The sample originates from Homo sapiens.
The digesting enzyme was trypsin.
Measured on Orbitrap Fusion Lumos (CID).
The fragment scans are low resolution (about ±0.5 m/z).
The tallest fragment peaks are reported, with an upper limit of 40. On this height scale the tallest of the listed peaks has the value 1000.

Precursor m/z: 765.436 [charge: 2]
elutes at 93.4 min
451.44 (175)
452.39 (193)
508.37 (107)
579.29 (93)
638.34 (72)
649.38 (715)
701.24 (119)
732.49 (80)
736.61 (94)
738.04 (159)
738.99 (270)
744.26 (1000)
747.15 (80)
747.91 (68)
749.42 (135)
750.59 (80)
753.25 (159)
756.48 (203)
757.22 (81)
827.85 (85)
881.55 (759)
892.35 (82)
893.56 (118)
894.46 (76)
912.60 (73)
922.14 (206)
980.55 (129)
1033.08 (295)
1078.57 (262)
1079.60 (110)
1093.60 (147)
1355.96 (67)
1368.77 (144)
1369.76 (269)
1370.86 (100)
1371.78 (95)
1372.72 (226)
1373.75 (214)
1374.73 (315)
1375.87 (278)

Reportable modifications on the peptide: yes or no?
Yes (a TMTpro tag on the N-terminus).

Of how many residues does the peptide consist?
10 amino acid residues.

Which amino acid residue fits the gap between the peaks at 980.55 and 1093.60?
Gap 113.05: leucine or isoleucine (L/I), residue mass 113.08.

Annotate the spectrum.
649.38 -> y5, 892.35 -> y7, 1078.57 -> y9, 452.39 -> b1, 638.34 -> b3, 881.55 -> b5, 980.55 -> b6, 1093.60 -> b7, 749.42 -> b4-NH3, 756.48 -> prec-H2O++, 750.59 -> b4-NH3 13C, 1079.60 -> y9 13C

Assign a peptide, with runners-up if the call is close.
[TMTpro]-FSVQDVIYVR
Estimated confidence: 0.99

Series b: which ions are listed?
b1, b3, b5, b6 and b7.